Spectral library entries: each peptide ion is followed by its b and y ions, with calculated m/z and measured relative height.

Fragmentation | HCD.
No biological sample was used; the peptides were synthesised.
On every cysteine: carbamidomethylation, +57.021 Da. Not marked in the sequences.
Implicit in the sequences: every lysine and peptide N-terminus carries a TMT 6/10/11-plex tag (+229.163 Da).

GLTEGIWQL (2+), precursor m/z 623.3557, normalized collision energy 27
-----
Peak: 260.160 / 0.15 y2
Peak: 400.276 / 0.01 b2
Peak: 446.240 / 0.11 y3
Peak: 501.323 / 0.03 b3
Peak: 630.366 / 0.04 b4
Peak: 687.387 / 0.16 b5
Peak: 800.472 / 1.00 b6
Peak: 986.551 / 0.33 b7
Peak: 1114.609 / 0.03 b8
-----

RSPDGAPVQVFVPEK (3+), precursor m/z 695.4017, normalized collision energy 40
-----
Peak: 301.689 / 0.12 y3^2
Peak: 343.195 / 0.18 b4^2
Peak: 371.706 / 0.05 b5^2
Peak: 376.276 / 0.40 y1
Peak: 386.271 / 0.04 b1
Peak: 407.224 / 0.16 b6^2
Peak: 455.751 / 0.33 b7^2
Peak: 473.303 / 0.02 b2
Peak: 505.285 / 0.23 b8^2
Peak: 569.314 / 0.89 b9^2
Peak: 602.371 / 1.00 y3
Peak: 618.849 / 0.14 b10^2
Peak: 685.383 / 0.16 b4
Peak: 692.383 / 0.03 b11^2
Peak: 701.440 / 0.13 y4
Peak: 742.405 / 0.05 b5
Peak: 813.442 / 0.16 b6
Peak: 848.508 / 0.06 y5
Peak: 910.494 / 0.01 b7
Peak: 947.576 / 0.02 y6
Peak: 1009.563 / 0.11 b8
Peak: 1137.621 / 0.10 b9
Peak: 1236.690 / 0.02 b10
Peak: 1383.758 / 0.01 b11
-----

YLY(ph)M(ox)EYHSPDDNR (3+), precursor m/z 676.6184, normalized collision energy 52
-----
Peak: 175.119 / 0.42 y1
Peak: 289.162 / 1.00 y2
Peak: 393.234 / 0.78 b1
Peak: 404.189 / 0.22 y3
Peak: 506.318 / 0.70 b2
Peak: 519.216 / 0.05 y4
Peak: 616.269 / 0.18 y5
Peak: 703.301 / 0.15 y6
Peak: 749.347 / 0.38 b3
Peak: 840.359 / 0.03 y7
Peak: 1025.425 / 0.02 b5
-----

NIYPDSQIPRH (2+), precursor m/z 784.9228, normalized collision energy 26
-----
Peak: 156.077 / 0.08 y1
Peak: 344.213 / 0.23 b1
Peak: 409.231 / 0.15 y3
Peak: 457.297 / 0.37 b2
Peak: 522.315 / 0.02 y4
Peak: 620.361 / 0.46 b3
Peak: 707.388 / 0.53 b10^2
Peak: 737.405 / 1.00 y6
Peak: 832.440 / 0.93 b5
Peak: 852.432 / 0.02 y7
Peak: 949.485 / 0.39 y8
Peak: 1047.531 / 0.04 b7
Peak: 1112.548 / 0.25 y9
Peak: 1160.615 / 0.16 b8
Peak: 1225.632 / 0.10 y10
-----

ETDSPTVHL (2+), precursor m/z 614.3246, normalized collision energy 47
-----
Peak: 132.102 / 0.01 y1
Peak: 269.161 / 0.45 y2
Peak: 359.213 / 0.23 b1
Peak: 460.260 / 0.13 b2
Peak: 575.287 / 1.00 b3
Peak: 662.319 / 0.59 b4
Peak: 759.372 / 0.07 b5
Peak: 860.420 / 0.20 b6
-----

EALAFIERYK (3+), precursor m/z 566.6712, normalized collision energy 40
-----
Peak: 270.173 / 0.01 y2^2
Peak: 348.224 / 0.33 y3^2
Peak: 359.213 / 0.35 b1
Peak: 376.276 / 0.46 y1
Peak: 412.745 / 0.04 y4^2
Peak: 430.250 / 0.39 b2
Peak: 469.287 / 0.03 y5^2
Peak: 539.339 / 0.54 y2
Peak: 542.821 / 0.04 y6^2
Peak: 543.334 / 0.54 b3
Peak: 578.340 / 0.07 y7^2
Peak: 580.337 / 0.14 b8^2
Peak: 614.371 / 1.00 b4
Peak: 634.882 / 0.08 y8^2
Peak: 661.869 / 0.02 b9^2
Peak: 670.400 / 0.26 y9^2
Peak: 695.440 / 0.04 y3
Peak: 761.440 / 0.55 b5
Peak: 824.483 / 0.04 y4
Peak: 874.524 / 0.09 b6
Peak: 937.567 / 0.04 y5
Peak: 1003.566 / 0.07 b7
Peak: 1084.635 / 0.06 y6
Peak: 1155.672 / 0.08 y7
Peak: 1268.756 / 0.03 y8
Peak: 1339.794 / 0.02 y9
-----

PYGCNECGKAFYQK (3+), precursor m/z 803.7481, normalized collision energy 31
-----
Peak: 376.276 / 0.39 y1
Peak: 490.286 / 0.14 b2
Peak: 504.334 / 0.17 y2
Peak: 621.884 / 0.06 y6^2
Peak: 650.395 / 0.06 y7^2
Peak: 667.398 / 0.22 y3
Peak: 730.410 / 0.29 y8^2
Peak: 762.871 / 0.26 b9^2
Peak: 794.932 / 1.00 y9^2
Peak: 798.389 / 0.72 b10^2
Peak: 814.466 / 0.25 y4
Peak: 871.923 / 0.23 b11^2
Peak: 885.503 / 0.23 y5
Peak: 931.968 / 0.13 y11^2
Peak: 953.455 / 0.15 b12^2
Peak: 960.479 / 0.23 y12^2
Peak: 1017.484 / 0.13 b13^2
Peak: 1042.011 / 0.13 y13^2
-----

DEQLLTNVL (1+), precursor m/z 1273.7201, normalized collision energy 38
-----
Peak: 345.197 / 0.26 b1
Peak: 474.240 / 0.38 b2
Peak: 602.298 / 1.00 b3
Peak: 715.382 / 0.65 b4
Peak: 828.466 / 0.31 b5
Peak: 929.514 / 0.13 b6
Peak: 1043.557 / 0.12 b7
Peak: 1142.625 / 0.02 b8
-----

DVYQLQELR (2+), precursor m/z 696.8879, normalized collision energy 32
-----
Peak: 175.119 / 0.45 y1
Peak: 288.203 / 0.82 y2
Peak: 345.197 / 0.55 b1
Peak: 444.266 / 0.36 b2
Peak: 545.304 / 0.09 y4
Peak: 607.329 / 0.45 b3
Peak: 658.388 / 0.18 y5
Peak: 735.387 / 1.00 b4
Peak: 786.447 / 0.18 y6
Peak: 848.472 / 0.64 b5
Peak: 949.510 / 0.55 y7
Peak: 976.530 / 0.45 b6
Peak: 1048.579 / 0.82 y8
Peak: 1105.573 / 0.82 b7
Peak: 1218.657 / 0.27 b8
-----